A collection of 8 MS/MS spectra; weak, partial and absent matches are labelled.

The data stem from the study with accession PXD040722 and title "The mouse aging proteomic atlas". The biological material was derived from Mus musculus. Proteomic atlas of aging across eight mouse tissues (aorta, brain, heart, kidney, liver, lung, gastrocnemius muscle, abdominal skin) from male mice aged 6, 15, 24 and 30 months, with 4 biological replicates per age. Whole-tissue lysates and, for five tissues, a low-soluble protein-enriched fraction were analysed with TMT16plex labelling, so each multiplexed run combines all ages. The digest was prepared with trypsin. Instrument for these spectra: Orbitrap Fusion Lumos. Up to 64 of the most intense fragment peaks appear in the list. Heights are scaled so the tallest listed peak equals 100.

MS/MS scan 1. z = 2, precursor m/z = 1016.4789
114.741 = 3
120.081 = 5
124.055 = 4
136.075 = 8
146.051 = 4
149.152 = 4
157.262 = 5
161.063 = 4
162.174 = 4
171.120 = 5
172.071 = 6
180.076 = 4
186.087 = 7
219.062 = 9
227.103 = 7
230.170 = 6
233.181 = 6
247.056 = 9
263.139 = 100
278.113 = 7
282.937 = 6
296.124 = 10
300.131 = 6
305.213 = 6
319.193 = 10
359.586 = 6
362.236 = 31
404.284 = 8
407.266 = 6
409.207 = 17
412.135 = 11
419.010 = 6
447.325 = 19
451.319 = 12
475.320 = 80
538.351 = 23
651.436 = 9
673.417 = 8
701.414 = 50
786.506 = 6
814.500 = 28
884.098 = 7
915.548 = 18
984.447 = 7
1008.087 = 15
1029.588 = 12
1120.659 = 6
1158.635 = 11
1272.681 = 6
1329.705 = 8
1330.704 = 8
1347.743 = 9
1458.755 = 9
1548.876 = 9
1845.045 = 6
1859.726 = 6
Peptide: [+304.2071]-GLPELTNENGQYC[+45.9877]PF
Probability: 90%
Lower-ranked matches: none
Protein's organism: Mus musculus; Observed mass: 2030.943 Da
Identified fragments:
114.741 = 3 ?
120.081 = 5 immonium F
124.055 = 4 ?
136.075 = 8 immonium Y
146.051 = 4 ?
149.152 = 4 ?
157.262 = 5 ?
161.063 = 4 ?
162.174 = 4 ?
171.120 = 5 ?
172.071 = 6 int NG
180.076 = 4 ?
186.087 = 7 int GQ
219.062 = 9 int C[+45.9877]P-CO
227.103 = 7 int PE
230.170 = 6 ?
233.181 = 6 ?
247.056 = 9 int C[+45.9877]P
263.139 = 100 y2
278.113 = 7 ?
282.937 = 6 ?
296.124 = 10 ?
300.131 = 6 int NGQ
305.213 = 6 tag ion
319.193 = 10 ?
359.586 = 6 ?
362.236 = 31 b1
404.284 = 8 ?
407.266 = 6 ?
409.207 = 17 ?
412.135 = 11 y3
419.010 = 6 ?
447.325 = 19 a2
451.319 = 12 ?
475.320 = 80 b2
538.351 = 23 ?
651.436 = 9 ?
673.417 = 8 a4
701.414 = 50 b4
786.506 = 6 a5
814.500 = 28 b5
884.098 = 7 ?
915.548 = 18 b6
984.447 = 7 ?
1008.087 = 15 ?
1029.588 = 12 b7
1120.659 = 6 ?
1158.635 = 11 b8
1272.681 = 6 b9
1329.705 = 8 b10
1330.704 = 8 b10 isotope
1347.743 = 9 ?
1458.755 = 9 ?
1548.876 = 9 ?
1845.045 = 6 ?
1859.726 = 6 ?

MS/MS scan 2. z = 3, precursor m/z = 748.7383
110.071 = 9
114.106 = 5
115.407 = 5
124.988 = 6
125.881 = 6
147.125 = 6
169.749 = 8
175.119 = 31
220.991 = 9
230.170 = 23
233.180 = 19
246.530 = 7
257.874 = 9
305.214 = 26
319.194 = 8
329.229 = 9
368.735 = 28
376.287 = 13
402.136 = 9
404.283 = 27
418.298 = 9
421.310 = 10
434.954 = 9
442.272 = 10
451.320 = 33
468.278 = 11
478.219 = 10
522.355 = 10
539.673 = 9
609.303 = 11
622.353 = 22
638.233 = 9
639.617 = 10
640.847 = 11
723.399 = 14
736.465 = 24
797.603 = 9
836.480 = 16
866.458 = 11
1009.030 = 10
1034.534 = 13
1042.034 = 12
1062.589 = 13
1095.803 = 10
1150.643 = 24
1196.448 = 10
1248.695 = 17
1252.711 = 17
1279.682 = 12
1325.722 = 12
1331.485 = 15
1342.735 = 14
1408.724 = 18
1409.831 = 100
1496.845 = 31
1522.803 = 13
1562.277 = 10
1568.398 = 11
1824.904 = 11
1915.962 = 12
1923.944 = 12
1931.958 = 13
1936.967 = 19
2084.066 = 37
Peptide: [+304.2071]-VW[+31.9898]TIEEGELDK[+304.2071]ER
Probability: 90%
Lower-ranked matches: none
Mods: a TMTpro tag on the N-terminus, dioxidation on W2 and a TMTpro tag on K11; Protein's organism: Mus musculus; Observed mass: 2243.193 Da
Identified fragments:
110.071 = 9 ?
114.106 = 5 ?
115.407 = 5 ?
124.988 = 6 ?
125.881 = 6 ?
147.125 = 6 ?
169.749 = 8 ?
175.119 = 31 y1
220.991 = 9 ?
230.170 = 23 ?
233.180 = 19 ?
246.530 = 7 ?
257.874 = 9 ?
305.214 = 26 tag ion
319.194 = 8 ?
329.229 = 9 ?
368.735 = 28 y3++
376.287 = 13 a1
402.136 = 9 ?
404.283 = 27 b1
418.298 = 9 ?
421.310 = 10 ?
434.954 = 9 ?
442.272 = 10 ?
451.320 = 33 ?
468.278 = 11 ?
478.219 = 10 ?
522.355 = 10 ?
539.673 = 9 ?
609.303 = 11 ?
622.353 = 22 b2
638.233 = 9 ?
639.617 = 10 ?
640.847 = 11 ?
723.399 = 14 b3
736.465 = 24 y3
797.603 = 9 ?
836.480 = 16 b4
866.458 = 11 ?
1009.030 = 10 ?
1034.534 = 13 ?
1042.034 = 12 ?
1062.589 = 13 ?
1095.803 = 10 ?
1150.643 = 24 y7
1196.448 = 10 ?
1248.695 = 17 ?
1252.711 = 17 ?
1279.682 = 12 y8
1325.722 = 12 ?
1331.485 = 15 ?
1342.735 = 14 ?
1408.724 = 18 y9
1409.831 = 100 ?
1496.845 = 31 ?
1522.803 = 13 ?
1562.277 = 10 ?
1568.398 = 11 ?
1824.904 = 11 ?
1915.962 = 12 ?
1923.944 = 12 ?
1931.958 = 13 ?
1936.967 = 19 ?
2084.066 = 37 ?

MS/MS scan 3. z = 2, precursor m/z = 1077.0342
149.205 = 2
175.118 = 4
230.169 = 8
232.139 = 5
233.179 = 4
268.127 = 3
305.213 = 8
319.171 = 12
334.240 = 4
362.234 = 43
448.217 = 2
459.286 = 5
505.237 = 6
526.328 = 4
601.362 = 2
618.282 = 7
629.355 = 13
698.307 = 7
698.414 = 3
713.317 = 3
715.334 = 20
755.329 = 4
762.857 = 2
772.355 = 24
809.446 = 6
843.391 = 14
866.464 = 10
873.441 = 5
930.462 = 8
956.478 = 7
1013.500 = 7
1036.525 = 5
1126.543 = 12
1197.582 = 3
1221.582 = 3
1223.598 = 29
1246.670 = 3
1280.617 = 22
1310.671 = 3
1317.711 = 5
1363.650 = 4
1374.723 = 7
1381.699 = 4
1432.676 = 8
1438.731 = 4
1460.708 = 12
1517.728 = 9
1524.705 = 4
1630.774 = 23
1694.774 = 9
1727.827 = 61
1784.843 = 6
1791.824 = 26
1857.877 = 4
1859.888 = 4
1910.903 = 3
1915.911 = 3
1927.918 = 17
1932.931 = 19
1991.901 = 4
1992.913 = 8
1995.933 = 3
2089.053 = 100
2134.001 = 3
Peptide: [+304.2071]-GPP[+15.9949]GPM[+15.9949]GPP[+15.9949]GLAGPP[+15.9949]GESGR
Probability: 60%
Lower-ranked matches: [+304.2071]-GPP[+15.9949]GP[+15.9949]MGPP[+15.9949]GLAGPP[+15.9949]GESGR - 15%; something unlisted - 25%
Too few site-determining ions to place the modification firmly.
Observed mass: 2152.054 Da
Identified fragments under the best match:
149.205 = 2 ?
175.118 = 4 y1
230.169 = 8 ?
232.139 = 5 y2
233.179 = 4 ?
268.127 = 3 int PP[+15.9949]G
305.213 = 8 tag ion
319.171 = 12 y3
334.240 = 4 a1
362.234 = 43 b1
448.217 = 2 y4
459.286 = 5 b2
505.237 = 6 y5
526.328 = 4 ?
601.362 = 2 a4
618.282 = 7 y6
629.355 = 13 b4
698.307 = 7 y7-NH3
698.414 = 3 ?
713.317 = 3 ?
715.334 = 20 y7
755.329 = 4 y8-NH3
762.857 = 2 y16++
772.355 = 24 y8
809.446 = 6 b6-CH4SO
843.391 = 14 y9
866.464 = 10 b7-CH4SO
873.441 = 5 b6
930.462 = 8 b7
956.478 = 7 y10
1013.500 = 7 y11
1036.525 = 5 ?
1126.543 = 12 y12
1197.582 = 3 b10
1221.582 = 3 ?
1223.598 = 29 y13
1246.670 = 3 b11-CH4SO
1280.617 = 22 y14
1310.671 = 3 b11
1317.711 = 5 b12-CH4SO
1363.650 = 4 y15-CH4SO
1374.723 = 7 b13-CH4SO
1381.699 = 4 b12
1432.676 = 8 ?
1438.731 = 4 b13
1460.708 = 12 y16-CH4SO
1517.728 = 9 y17-CH4SO
1524.705 = 4 y16
1630.774 = 23 y18-CH4SO
1694.774 = 9 y18
1727.827 = 61 y19-CH4SO
1784.843 = 6 ?
1791.824 = 26 y19
1857.877 = 4 ?
1859.888 = 4 ?
1910.903 = 3 ?
1915.911 = 3 ?
1927.918 = 17 ?
1932.931 = 19 ?
1991.901 = 4 ?
1992.913 = 8 ?
1995.933 = 3 ?
2089.053 = 100 ?
2134.001 = 3 ?

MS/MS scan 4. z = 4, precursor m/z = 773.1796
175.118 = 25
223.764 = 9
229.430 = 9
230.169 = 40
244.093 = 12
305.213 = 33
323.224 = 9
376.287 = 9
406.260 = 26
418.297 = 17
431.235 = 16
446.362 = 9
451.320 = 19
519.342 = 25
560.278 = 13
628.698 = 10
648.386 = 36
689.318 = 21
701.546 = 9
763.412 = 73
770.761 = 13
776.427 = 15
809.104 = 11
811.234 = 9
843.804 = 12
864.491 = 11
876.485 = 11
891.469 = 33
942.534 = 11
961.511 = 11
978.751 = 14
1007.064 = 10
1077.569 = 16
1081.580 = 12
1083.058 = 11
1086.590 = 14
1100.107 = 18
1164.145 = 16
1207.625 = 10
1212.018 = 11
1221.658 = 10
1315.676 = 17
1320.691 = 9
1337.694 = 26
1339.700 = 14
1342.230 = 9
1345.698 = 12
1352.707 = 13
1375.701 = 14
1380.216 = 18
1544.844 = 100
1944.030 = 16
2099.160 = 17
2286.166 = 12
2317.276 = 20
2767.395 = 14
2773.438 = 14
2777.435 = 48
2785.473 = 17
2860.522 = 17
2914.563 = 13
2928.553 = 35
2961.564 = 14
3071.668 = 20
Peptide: [+304.2071]-TLEDQVSELK[+304.2071]SK[+304.2071]EEEQQR with an M+1 precursor
Probability: 99%
Lower-ranked matches: none
Mods: a TMTpro tag on the N-terminus, a TMTpro tag on K10 and a TMTpro tag on K12; Observed mass: 3088.689 Da (M+1 peak)
Identified fragments:
175.118 = 25 y1
223.764 = 9 ?
229.430 = 9 ?
230.169 = 40 ?
244.093 = 12 ?
305.213 = 33 tag ion
323.224 = 9 ?
376.287 = 9 ?
406.260 = 26 b1
418.297 = 17 ?
431.235 = 16 y3
446.362 = 9 ?
451.320 = 19 ?
519.342 = 25 b2
560.278 = 13 y4
628.698 = 10 ?
648.386 = 36 b3
689.318 = 21 y5
701.546 = 9 ?
763.412 = 73 b4
770.761 = 13 ?
776.427 = 15 ?
809.104 = 11 ?
811.234 = 9 ?
843.804 = 12 b14+++
864.491 = 11 ?
876.485 = 11 ?
891.469 = 33 b5
942.534 = 11 ?
961.511 = 11 ?
978.751 = 14 ?
1007.064 = 10 ?
1077.569 = 16 b7
1081.580 = 12 ?
1083.058 = 11 ?
1086.590 = 14 ?
1100.107 = 18 ?
1164.145 = 16 ?
1207.625 = 10 ?
1212.018 = 11 ?
1221.658 = 10 ?
1315.676 = 17 ?
1320.691 = 9 ?
1337.694 = 26 y8
1339.700 = 14 ?
1342.230 = 9 ?
1345.698 = 12 ?
1352.707 = 13 ?
1375.701 = 14 ?
1380.216 = 18 ?
1544.844 = 100 precursor++
1944.030 = 16 ?
2099.160 = 17 y12
2286.166 = 12 ?
2317.276 = 20 ?
2767.395 = 14 ?
2773.438 = 14 ?
2777.435 = 48 ?
2785.473 = 17 ?
2860.522 = 17 ?
2914.563 = 13 b17
2928.553 = 35 ?
2961.564 = 14 ?
3071.668 = 20 ?

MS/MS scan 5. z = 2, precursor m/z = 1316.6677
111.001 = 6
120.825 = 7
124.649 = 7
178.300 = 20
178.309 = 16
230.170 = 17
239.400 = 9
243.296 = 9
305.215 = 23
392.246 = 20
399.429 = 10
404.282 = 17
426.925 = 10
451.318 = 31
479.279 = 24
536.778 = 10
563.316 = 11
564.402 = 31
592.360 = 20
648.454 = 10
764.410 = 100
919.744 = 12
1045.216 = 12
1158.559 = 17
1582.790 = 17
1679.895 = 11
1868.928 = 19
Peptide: [+304.2071]-SSLGDPTSPSQLGC[+45.9877]GAGSDLK[+304.2071] with an M+1 precursor
Probability: 90%
Lower-ranked matches: none
Protein's organism: Mus musculus; Observed mass: 2631.321 Da (M+1 peak)
Identified fragments:
111.001 = 6 ?
120.825 = 7 ?
124.649 = 7 ?
178.300 = 20 ?
178.309 = 16 ?
230.170 = 17 ?
239.400 = 9 ?
243.296 = 9 ?
305.215 = 23 tag ion
392.246 = 20 b1
399.429 = 10 ?
404.282 = 17 ?
426.925 = 10 ?
451.318 = 31 y1
479.279 = 24 b2
536.778 = 10 ?
563.316 = 11 ?
564.402 = 31 y2
592.360 = 20 b3
648.454 = 10 ?
764.410 = 100 b5
919.744 = 12 ?
1045.216 = 12 ?
1158.559 = 17 ?
1582.790 = 17 y13
1679.895 = 11 ?
1868.928 = 19 ?

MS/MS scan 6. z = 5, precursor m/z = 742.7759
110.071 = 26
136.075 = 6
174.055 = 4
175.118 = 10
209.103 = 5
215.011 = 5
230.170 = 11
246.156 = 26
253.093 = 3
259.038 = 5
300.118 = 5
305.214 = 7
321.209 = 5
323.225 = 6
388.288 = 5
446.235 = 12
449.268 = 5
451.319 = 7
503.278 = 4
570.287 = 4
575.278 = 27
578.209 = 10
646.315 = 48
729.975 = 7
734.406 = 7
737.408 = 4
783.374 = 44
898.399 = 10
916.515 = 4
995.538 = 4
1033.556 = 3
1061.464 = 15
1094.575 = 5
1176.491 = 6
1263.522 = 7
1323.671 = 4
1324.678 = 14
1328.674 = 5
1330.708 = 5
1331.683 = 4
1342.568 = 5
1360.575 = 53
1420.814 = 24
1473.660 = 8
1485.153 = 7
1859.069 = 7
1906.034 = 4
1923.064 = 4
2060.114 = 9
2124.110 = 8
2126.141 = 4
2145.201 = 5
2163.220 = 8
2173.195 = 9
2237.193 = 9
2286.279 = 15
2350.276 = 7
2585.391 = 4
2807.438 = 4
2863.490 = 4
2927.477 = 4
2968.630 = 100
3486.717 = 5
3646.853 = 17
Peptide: [+304.2071]-M[+15.9949]DK[+304.2071]EETK[+304.2071]DW[+31.9898]ILPSDYDHAEAEAR
Probability: 85%
Lower-ranked matches: something unlisted - 15%
Mods: a TMTpro tag on the N-terminus, oxidation on M1, a TMTpro tag on K3, a TMTpro tag on K7 and dioxidation on W9; Protein's organism: Mus musculus; Observed mass: 3708.843 Da
Identified fragments:
110.071 = 26 immonium H
136.075 = 6 immonium Y
174.055 = 4 ?
175.118 = 10 y1
209.103 = 5 int HA
215.011 = 5 ?
230.170 = 11 ?
246.156 = 26 y2
253.093 = 3 int DH
259.038 = 5 ?
300.118 = 5 int PSD
305.214 = 7 tag ion
321.209 = 5 ?
323.225 = 6 ?
388.288 = 5 ?
446.235 = 12 y4
449.268 = 5 ?
451.319 = 7 ?
503.278 = 4 b2-CH4SO
570.287 = 4 ?
575.278 = 27 y5
578.209 = 10 int PSDYD
646.315 = 48 y6
729.975 = 7 precursor-CH4SO^5
734.406 = 7 ?
737.408 = 4 ?
783.374 = 44 y7
898.399 = 10 y8
916.515 = 4 ?
995.538 = 4 ?
1033.556 = 3 ?
1061.464 = 15 y9
1094.575 = 5 ?
1176.491 = 6 y10
1263.522 = 7 y11
1323.671 = 4 ?
1324.678 = 14 ?
1328.674 = 5 ?
1330.708 = 5 ?
1331.683 = 4 ?
1342.568 = 5 y12-H2O
1360.575 = 53 y12
1420.814 = 24 ?
1473.660 = 8 y13
1485.153 = 7 ?
1859.069 = 7 ?
1906.034 = 4 b8
1923.064 = 4 ?
2060.114 = 9 b9-CH4SO
2124.110 = 8 b9
2126.141 = 4 ?
2145.201 = 5 ?
2163.220 = 8 ?
2173.195 = 9 b10-CH4SO
2237.193 = 9 b10
2286.279 = 15 b11-CH4SO
2350.276 = 7 b11
2585.391 = 4 b14-CH4SO
2807.438 = 4 ?
2863.490 = 4 b16-CH4SO
2927.477 = 4 b16
2968.630 = 100 ?
3486.717 = 5 ?
3646.853 = 17 ?

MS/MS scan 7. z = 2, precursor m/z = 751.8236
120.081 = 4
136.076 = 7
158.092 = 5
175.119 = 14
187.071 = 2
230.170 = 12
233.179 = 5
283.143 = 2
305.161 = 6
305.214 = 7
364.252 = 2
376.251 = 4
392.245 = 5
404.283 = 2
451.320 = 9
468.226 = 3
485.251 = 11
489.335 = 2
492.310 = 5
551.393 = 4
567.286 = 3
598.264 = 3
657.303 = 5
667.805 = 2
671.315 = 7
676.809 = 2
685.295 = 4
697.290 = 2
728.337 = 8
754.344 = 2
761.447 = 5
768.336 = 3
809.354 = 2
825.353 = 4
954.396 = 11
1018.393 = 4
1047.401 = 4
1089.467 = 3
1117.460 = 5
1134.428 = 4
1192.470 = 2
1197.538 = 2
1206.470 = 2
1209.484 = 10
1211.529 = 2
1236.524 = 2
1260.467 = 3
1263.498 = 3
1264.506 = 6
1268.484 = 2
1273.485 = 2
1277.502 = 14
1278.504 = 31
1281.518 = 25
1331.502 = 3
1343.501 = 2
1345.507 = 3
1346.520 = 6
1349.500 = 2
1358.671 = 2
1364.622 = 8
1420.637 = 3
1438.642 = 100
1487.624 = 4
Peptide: [+304.2071]-SGC[+45.9877]SM[+15.9949]GEYFR
Probability: 80%
Lower-ranked matches: something unlisted - 20%
Observed mass: 1501.633 Da
Identified fragments:
120.081 = 4 immonium F
136.076 = 7 immonium Y
158.092 = 5 y1-NH3
175.119 = 14 y1
187.071 = 2 ?
230.170 = 12 ?
233.179 = 5 ?
283.143 = 2 ?
305.161 = 6 y2-NH3
305.214 = 7 tag ion
364.252 = 2 a1
376.251 = 4 ?
392.245 = 5 b1
404.283 = 2 ?
451.320 = 9 ?
468.226 = 3 y3-NH3
485.251 = 11 y3
489.335 = 2 ?
492.310 = 5 ?
551.393 = 4 ?
567.286 = 3 ?
598.264 = 3 b3
657.303 = 5 a4
667.805 = 2 ?
671.315 = 7 y5
676.809 = 2 ?
685.295 = 4 b4
697.290 = 2 ?
728.337 = 8 ?
754.344 = 2 ?
761.447 = 5 ?
768.336 = 3 b5-CH4SO
809.354 = 2 ?
825.353 = 4 b6-CH4SO
954.396 = 11 b7-CH4SO
1018.393 = 4 b7
1047.401 = 4 y9-CH4SO
1089.467 = 3 ?
1117.460 = 5 b8-CH4SO
1134.428 = 4 ?
1192.470 = 2 ?
1197.538 = 2 ?
1206.470 = 2 ?
1209.484 = 10 ?
1211.529 = 2 ?
1236.524 = 2 ?
1260.467 = 3 ?
1263.498 = 3 ?
1264.506 = 6 ?
1268.484 = 2 ?
1273.485 = 2 ?
1277.502 = 14 ?
1278.504 = 31 ?
1281.518 = 25 ?
1331.502 = 3 ?
1343.501 = 2 ?
1345.507 = 3 ?
1346.520 = 6 ?
1349.500 = 2 ?
1358.671 = 2 ?
1364.622 = 8 ?
1420.637 = 3 ?
1438.642 = 100 ?
1487.624 = 4 ?

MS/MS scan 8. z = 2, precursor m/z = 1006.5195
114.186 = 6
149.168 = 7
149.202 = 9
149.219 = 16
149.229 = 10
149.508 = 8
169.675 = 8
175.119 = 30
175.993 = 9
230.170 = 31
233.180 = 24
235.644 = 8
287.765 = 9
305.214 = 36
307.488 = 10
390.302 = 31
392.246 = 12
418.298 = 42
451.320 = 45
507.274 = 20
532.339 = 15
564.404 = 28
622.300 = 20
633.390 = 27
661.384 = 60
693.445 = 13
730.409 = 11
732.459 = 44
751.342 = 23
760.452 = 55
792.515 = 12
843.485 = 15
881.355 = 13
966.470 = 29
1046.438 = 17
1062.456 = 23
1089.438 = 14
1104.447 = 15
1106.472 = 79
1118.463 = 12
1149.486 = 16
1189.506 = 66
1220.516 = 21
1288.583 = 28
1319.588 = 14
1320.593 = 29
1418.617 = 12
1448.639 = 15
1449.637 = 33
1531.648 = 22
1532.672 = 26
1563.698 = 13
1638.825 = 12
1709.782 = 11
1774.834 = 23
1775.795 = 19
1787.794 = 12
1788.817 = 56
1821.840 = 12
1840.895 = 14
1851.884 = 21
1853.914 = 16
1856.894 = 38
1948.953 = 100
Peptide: [+304.2071]-SDDEVD[-18.0106]DSAVELK[+304.2071]
Probability: 45%
Lower-ranked matches: [+304.2071]-SDDEVDD[-18.0106]SAVELK[+304.2071] - 45%; something unlisted - 10%
Too few site-determining ions to place the modification firmly.
Protein's organism: Mus musculus; Observed mass: 2011.024 Da
Identified fragments under the best match:
114.186 = 6 ?
149.168 = 7 ?
149.202 = 9 ?
149.219 = 16 ?
149.229 = 10 ?
149.508 = 8 ?
169.675 = 8 ?
175.119 = 30 ?
175.993 = 9 ?
230.170 = 31 ?
233.180 = 24 ?
235.644 = 8 ?
287.765 = 9 ?
305.214 = 36 tag ion
307.488 = 10 ?
390.302 = 31 ?
392.246 = 12 b1
418.298 = 42 ?
451.320 = 45 y1
507.274 = 20 b2
532.339 = 15 ?
564.404 = 28 y2
622.300 = 20 b3
633.390 = 27 ?
661.384 = 60 ?
693.445 = 13 y3
730.409 = 11 ?
732.459 = 44 ?
751.342 = 23 b4
760.452 = 55 ?
792.515 = 12 y4
843.485 = 15 ?
881.355 = 13 ?
966.470 = 29 ?
1046.438 = 17 ?
1062.456 = 23 b7
1089.438 = 14 ?
1104.447 = 15 ?
1106.472 = 79 ?
1118.463 = 12 ?
1149.486 = 16 b8
1189.506 = 66 ?
1220.516 = 21 b9
1288.583 = 28 ?
1319.588 = 14 b10
1320.593 = 29 ?
1418.617 = 12 ?
1448.639 = 15 b11
1449.637 = 33 ?
1531.648 = 22 ?
1532.672 = 26 ?
1563.698 = 13 ?
1638.825 = 12 ?
1709.782 = 11 ?
1774.834 = 23 ?
1775.795 = 19 ?
1787.794 = 12 ?
1788.817 = 56 ?
1821.840 = 12 ?
1840.895 = 14 ?
1851.884 = 21 ?
1853.914 = 16 ?
1856.894 = 38 ?
1948.953 = 100 ?